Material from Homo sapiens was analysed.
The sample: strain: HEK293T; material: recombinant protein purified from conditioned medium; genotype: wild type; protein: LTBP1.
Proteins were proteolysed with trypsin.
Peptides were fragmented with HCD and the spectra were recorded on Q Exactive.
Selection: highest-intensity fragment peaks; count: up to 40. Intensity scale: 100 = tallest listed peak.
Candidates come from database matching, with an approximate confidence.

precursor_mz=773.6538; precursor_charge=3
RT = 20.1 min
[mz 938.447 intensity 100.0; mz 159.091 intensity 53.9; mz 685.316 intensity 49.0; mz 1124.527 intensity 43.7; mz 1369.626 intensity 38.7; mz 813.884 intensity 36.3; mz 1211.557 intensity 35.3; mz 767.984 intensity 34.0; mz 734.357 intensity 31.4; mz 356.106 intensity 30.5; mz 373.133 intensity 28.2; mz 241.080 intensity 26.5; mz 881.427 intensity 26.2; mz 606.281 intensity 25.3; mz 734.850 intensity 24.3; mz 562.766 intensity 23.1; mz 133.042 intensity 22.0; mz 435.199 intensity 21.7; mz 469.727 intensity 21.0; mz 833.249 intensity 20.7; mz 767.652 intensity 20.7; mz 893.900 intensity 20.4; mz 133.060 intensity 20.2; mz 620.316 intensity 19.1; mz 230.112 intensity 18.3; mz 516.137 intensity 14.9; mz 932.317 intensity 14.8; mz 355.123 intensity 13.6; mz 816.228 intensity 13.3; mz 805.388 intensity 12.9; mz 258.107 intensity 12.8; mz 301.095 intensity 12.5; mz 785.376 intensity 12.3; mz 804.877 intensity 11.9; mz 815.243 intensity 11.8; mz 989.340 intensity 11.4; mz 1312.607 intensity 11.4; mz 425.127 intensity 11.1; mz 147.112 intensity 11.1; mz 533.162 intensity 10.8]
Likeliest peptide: QEDC(cam)C(cam)GTVGTSWGFNK(cam)C(cam)QK, probability 90%
Mods: carbamidomethylation on C4, carbamidomethylation on C5, carbamidomethylation on K16 and carbamidomethylation on C17; Chemical formula: C94H143N29O34S3; Calculated monoisotopic mass: 2317.9514 Da; Mass error: -5.1 ppm; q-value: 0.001; Measured neutral mass: 2317.940 Da; Residues whose order the peaks leave open: Q1-E2, C17-Q18
Peak identities: 133.042 = imm. C(cam); 147.112 = y1; 159.091 = imm. W; 230.112 = a2; 241.080 = b2-NH3; 258.107 = b2; 355.123 = b3-H2O; 356.106 = b3-NH3; 373.133 = b3; 435.199 = y3; 469.727 = y7++; 516.137 = b4-NH3; 533.162 = b4; 562.766 = y8++; 606.281 = y9++; 620.316 = y4; 685.316 = y11++; 734.357 = y5; 734.850 = y12++; 767.652 = prec-H2O+++; 767.984 = prec-NH3+++; 785.376 = y13++; 804.877 = y14-H2O++; 813.884 = y14++; 833.249 = b7-H2O; 881.427 = y6; 893.900 = y15++; 932.317 = b8-H2O; 938.447 = y7; 989.340 = b9-H2O; 1124.527 = y8; 1211.557 = y9; 1312.607 = y10; 1369.626 = y11